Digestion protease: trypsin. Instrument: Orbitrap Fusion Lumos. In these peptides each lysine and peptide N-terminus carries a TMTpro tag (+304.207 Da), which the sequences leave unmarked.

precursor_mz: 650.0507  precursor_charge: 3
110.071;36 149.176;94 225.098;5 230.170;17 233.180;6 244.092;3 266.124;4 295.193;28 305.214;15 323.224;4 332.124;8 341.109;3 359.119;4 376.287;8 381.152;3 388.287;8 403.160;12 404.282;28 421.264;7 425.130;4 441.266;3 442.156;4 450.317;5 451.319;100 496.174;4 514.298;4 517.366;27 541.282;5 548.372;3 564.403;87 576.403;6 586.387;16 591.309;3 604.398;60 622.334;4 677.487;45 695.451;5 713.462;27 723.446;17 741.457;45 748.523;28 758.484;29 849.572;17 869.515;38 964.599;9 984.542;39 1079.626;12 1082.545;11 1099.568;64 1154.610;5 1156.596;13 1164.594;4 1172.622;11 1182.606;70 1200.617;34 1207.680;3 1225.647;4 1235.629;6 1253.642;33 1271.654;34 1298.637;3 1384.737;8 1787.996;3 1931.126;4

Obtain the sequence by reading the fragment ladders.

For precursor m/z 650.0507 and charge 3+: neutral mass 1947.130 Da.

The y ladder begins at 19.018 (water plus a proton) and is read from the C-terminus:
y1 451.319: +432.301 = K(+304.21)
y2 564.403: +113.084 = L/I
y3 677.487: +113.084 = L/I
y4 748.523: +71.036 = A
y5 849.572: +101.049 = T
y6 964.599: +115.027 = D
y7 1079.626: +115.027 = D
y8 1207.680: +128.054 = Q
Whole peptide (MH+) minus the last y ion: 740.46 = an unresolved gap

b ladder, starting at 1.007 for a proton, read from the N-terminus:
b1 404.282: +403.275 = V with the terminal +304.21
b2 517.366: +113.084 = L/I
b3 604.398: +87.032 = S
b4 741.457: +137.059 = H
b5 869.515: +128.058 = Q
b6 984.542: +115.027 = D
b7 1099.568: +115.026 = D
b8 1200.617: +101.049 = T
b9 1271.654: +71.037 = A
b10 1384.737: +113.083 = L/I
The gap from the last b ion to the whole peptide (MH+, less water) is 545.39, which corresponds to a gap, perhaps K(+304.21) + L/I

Answer: the peptide is VLSHQDDTALLK, with calculated mass 1947.129 Da. The mass differences alone cannot distinguish L from I.

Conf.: 0.99
Peak labels: y1 = 451.319 | y2 = 564.403 | b8-H2O = 1182.606 | b7 = 1099.568 | b3 = 604.398 | y3 = 677.487 | b4 = 741.457 | b6 = 984.542 | b5 = 869.515 | Imm-H = 110.071 | b9 = 1271.654 | b8 = 1200.617 | b9-H2O = 1253.642 | y4 = 748.523 | b1 = 404.282 | b2 = 517.366 | a4 = 713.462 | y5 = 849.572 | b4-H2O = 723.446 | b3-H2O = 586.387 | intact tag = 305.214 | y7 = 1079.626 | a8 = 1172.622 | b7-NH3 = 1082.545 | y6 = 964.599 | a1 = 376.287 | b10 = 1384.737 | a3 = 576.403 | SH internal = 225.098 | b7-H2O++ = 541.282 | HQDD internal = 496.174 | QDD internal = 359.119 | HQ internal = 266.124 | QD internal = 244.092 | y8 = 1207.680 | HQD internal = 381.152